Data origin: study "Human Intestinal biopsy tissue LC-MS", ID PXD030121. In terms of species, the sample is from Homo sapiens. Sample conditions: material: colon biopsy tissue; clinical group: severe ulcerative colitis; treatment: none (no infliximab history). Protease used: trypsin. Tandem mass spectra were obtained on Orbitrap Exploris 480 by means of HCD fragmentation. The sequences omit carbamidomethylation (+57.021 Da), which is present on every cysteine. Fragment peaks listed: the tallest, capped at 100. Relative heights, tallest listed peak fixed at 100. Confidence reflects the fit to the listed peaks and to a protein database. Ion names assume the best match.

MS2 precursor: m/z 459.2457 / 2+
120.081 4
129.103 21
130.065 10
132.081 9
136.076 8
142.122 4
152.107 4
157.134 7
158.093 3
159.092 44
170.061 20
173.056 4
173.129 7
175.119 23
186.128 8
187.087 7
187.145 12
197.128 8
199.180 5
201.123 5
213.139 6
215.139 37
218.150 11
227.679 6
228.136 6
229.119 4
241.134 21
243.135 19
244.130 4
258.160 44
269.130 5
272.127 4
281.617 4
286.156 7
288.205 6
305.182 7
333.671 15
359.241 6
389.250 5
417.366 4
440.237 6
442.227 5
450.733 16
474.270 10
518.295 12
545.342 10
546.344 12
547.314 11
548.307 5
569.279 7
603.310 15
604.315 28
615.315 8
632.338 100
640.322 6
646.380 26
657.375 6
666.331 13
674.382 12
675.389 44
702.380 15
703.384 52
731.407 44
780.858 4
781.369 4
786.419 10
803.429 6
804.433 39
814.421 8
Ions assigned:
y1 +R: 175.119
y2 +L: 288.205
y3 +T: 389.250
y4 +E: 518.295
y5 +N: 632.338
y6 +V: 731.407
b2 +WV: 286.156
y1-NH3: 158.093
y5-NH3: 615.315
a2: 258.160
parent-NH3++: 450.733
immonium W: 159.092
Peptide: WVNETLR
How sure: very strong
Other candidates: n/a
Modifications: none
Elemental formula: C41H64N12O12
Monoisotopic mass: 916.4767 Da
Precursor mass error: +0.2 ppm
Backbone bonds with an ion: 6 of 6
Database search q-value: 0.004
Protein match: Plastin-2 (LCP1, P13796)
Precursor neutral mass: 916.477 Da
Cleavage: one end was not made by the enzyme
Residues the ladder does not order: none